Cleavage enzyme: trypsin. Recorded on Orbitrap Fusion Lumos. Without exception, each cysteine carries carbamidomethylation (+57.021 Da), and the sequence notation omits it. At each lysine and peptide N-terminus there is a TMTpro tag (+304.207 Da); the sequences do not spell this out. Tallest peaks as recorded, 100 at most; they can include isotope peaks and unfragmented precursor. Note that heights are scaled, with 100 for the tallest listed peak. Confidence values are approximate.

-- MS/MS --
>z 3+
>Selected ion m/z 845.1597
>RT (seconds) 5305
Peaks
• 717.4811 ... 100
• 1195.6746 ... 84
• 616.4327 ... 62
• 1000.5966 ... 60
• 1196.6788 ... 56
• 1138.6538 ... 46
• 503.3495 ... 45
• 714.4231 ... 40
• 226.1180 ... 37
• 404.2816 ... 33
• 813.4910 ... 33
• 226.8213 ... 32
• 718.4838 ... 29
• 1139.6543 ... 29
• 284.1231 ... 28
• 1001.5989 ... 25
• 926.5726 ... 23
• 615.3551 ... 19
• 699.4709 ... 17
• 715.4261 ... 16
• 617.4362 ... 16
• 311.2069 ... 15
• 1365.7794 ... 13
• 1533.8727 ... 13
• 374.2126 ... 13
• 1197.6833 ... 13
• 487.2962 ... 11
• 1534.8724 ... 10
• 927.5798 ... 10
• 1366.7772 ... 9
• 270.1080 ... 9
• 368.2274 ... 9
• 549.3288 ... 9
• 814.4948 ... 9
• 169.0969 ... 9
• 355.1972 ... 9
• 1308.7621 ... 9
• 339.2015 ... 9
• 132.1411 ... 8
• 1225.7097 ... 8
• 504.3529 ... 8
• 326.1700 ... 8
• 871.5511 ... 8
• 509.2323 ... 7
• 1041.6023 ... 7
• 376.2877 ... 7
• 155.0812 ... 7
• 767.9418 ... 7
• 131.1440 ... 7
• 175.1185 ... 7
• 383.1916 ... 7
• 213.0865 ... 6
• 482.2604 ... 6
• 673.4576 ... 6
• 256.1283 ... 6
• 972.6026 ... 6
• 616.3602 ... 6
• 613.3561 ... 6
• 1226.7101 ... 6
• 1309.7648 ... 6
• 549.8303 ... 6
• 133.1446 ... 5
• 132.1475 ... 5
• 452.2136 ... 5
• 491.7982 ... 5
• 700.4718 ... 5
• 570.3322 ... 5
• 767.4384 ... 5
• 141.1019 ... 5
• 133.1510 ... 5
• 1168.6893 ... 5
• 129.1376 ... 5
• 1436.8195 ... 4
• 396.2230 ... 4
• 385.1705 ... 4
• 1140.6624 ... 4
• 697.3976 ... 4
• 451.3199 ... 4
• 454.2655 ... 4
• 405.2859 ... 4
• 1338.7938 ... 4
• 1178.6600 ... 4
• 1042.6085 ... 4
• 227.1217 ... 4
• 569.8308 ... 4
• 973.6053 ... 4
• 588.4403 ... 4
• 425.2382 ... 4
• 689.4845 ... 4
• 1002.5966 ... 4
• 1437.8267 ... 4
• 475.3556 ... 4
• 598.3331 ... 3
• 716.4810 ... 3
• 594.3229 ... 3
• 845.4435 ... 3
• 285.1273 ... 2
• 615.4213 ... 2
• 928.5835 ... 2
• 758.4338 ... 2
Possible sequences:
* VVITPGEPAGIGPDLVVQLAQR	0.99
Modifications: only the fixed ones | Precursor error: -1.1 ppm | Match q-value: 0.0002 | Neutral mass: 2532.457 Da
Annotation: 717.4811 -> b4 | 1195.6746 -> y11 | 616.4327 -> b3 | 1000.5966 -> b7 | 1196.6788 -> y11 isotope | 1138.6538 -> y10 | 503.3495 -> b2 | 714.4231 -> y6 | 226.1180 -> internal PAG | 404.2816 -> b1 | 813.4910 -> y7 | 718.4838 -> b4 isotope | 1139.6543 -> y10 isotope | 284.1231 -> internal PGE | 1001.5989 -> b7 isotope | 926.5726 -> y8 | 615.3551 -> y5 | 699.4709 -> b4-H2O | 715.4261 -> y6 isotope | 617.4362 -> b3 isotope | 1365.7794 -> y13 | 1533.8727 -> y15 | 374.2126 -> y3 | 1197.6833 -> y11 2nd isotope | 487.2962 -> y4 | 1534.8724 -> y15 isotope | 927.5798 -> y8 isotope | 1366.7772 -> y13 isotope | 270.1080 -> internal GPD | 814.4948 -> y7 isotope | 169.0969 -> internal PA | 1308.7621 -> y12 | 339.2015 -> internal PAGI | 132.1411 -> reporter | 1225.7097 -> b10 | 504.3529 -> b2 isotope | 326.1700 -> internal PDL | 871.5511 -> b6 | 509.2323 -> internal PGEPAG | 1041.6023 -> y9 | 376.2877 -> a1 | 155.0812 -> internal PG | 767.9418 -> y15++ isotope | 131.1440 -> reporter | 175.1185 -> y1 | 383.1916 -> internal IGPD | 213.0865 -> internal PD | 256.1283 -> internal TPG | 972.6026 -> a7 | 616.3602 -> y5 isotope | 1226.7101 -> b10 isotope | 1309.7648 -> y12 isotope | 133.1446 -> reporter | 132.1475 -> reporter | 452.2136 -> internal PGEPA | 700.4718 -> b4-H2O isotope | 570.3322 -> y10++ isotope | 767.4384 -> y15++ | 141.1019 -> internal PA-CO | 133.1510 -> reporter | 1168.6893 -> b9 | 129.1376 -> reporter | 1436.8195 -> y14 | 396.2230 -> internal PAGIG | 385.1705 -> internal TPGE | 1140.6624 -> y10 2nd isotope | 697.3976 -> y6-NH3 | 405.2859 -> b1 isotope | 1338.7938 -> b11 | 1042.6085 -> y9 isotope | 227.1217 -> internal PAG isotope | 569.8308 -> y10++ | 973.6053 -> a7 isotope | 588.4403 -> a3 | 425.2382 -> internal PDLV | 689.4845 -> a4 | 1002.5966 -> b7 2nd isotope | 1437.8267 -> y14 isotope | 475.3556 -> a2 | 285.1273 -> internal PGE isotope | 928.5835 -> y8 2nd isotope | 758.4338 -> y15-H2O++